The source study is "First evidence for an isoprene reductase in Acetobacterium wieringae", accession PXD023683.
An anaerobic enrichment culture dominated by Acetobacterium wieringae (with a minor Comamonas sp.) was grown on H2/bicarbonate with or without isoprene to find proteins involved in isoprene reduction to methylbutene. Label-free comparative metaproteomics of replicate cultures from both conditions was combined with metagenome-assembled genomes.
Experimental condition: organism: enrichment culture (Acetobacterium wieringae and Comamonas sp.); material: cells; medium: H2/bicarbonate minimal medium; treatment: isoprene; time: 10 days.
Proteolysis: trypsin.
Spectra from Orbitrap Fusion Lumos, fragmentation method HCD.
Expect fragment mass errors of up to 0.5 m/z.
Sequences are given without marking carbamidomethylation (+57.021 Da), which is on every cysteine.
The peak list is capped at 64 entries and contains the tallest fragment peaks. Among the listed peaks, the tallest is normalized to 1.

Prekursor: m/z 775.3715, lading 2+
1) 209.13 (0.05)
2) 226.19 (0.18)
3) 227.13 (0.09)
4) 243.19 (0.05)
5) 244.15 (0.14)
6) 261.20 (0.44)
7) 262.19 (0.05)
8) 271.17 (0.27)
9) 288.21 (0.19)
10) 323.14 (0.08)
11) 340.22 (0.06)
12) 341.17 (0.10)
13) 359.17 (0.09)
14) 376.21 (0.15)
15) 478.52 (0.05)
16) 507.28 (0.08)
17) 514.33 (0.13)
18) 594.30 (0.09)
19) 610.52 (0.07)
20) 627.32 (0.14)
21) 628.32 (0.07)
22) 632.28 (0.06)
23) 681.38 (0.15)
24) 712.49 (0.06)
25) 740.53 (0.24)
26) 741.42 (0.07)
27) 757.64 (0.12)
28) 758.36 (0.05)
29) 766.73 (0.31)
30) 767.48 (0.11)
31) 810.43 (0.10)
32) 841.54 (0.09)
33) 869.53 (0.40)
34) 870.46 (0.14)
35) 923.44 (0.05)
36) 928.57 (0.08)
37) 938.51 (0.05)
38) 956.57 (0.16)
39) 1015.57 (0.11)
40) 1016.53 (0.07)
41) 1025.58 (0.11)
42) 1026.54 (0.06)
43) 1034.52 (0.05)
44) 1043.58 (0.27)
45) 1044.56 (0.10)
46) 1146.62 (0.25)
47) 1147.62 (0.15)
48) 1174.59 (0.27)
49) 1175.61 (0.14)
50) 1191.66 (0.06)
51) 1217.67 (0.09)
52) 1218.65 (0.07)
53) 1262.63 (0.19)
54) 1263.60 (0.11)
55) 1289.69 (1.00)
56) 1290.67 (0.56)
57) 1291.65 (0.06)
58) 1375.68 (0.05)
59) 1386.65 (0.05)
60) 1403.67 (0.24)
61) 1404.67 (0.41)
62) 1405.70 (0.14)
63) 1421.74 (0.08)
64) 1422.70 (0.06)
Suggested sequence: MRPELLESSMDNK, probability 0.99
Mods: none
Calculated monoisotopic mass: 1548.7276 Da
Intensity explained: 77%
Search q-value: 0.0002
Neutral mass: 1548.728 Da
Order taken from the database: M1-R2, P3-E4
Interpreted peaks: 1289.69 [b11], 1290.67 [b11 M+1], 261.20 [y2], 869.53 [b7], 766.73 [prec-H2O(2+)], 1174.59 [b10], 271.17 [b2-NH3], 1043.58 [b9], 1146.62 [a10], 740.53 [b6], 1403.67 [b12], 288.21 [b2], 1262.63 [y11], 956.57 [b8], 681.38 [y6], 376.21 [y3], 627.32 [b5], 244.15 [y2-NH3], 870.46 [b7 M+1], 1175.61 [b10 M+1], 514.33 [b4], 1015.57 [a9], 1025.58 [b9-H2O], 1263.60 [y11 M+1], 1044.56 [b9 M+1], 341.17 [y6(2+)], 810.43 [y7], 841.54 [a7], 359.17 [y3-NH3], 594.30 [y5], 507.28 [y4], 928.57 [a8], 741.42 [b6 M+1], 628.32 [b5 M+1], 610.52 [b5-NH3], 712.49 [a6], 1375.68 [a12], 938.51 [b8-H2O], 243.19 [y2-H2O], 923.44 [y8], 1386.65 [b12-NH3]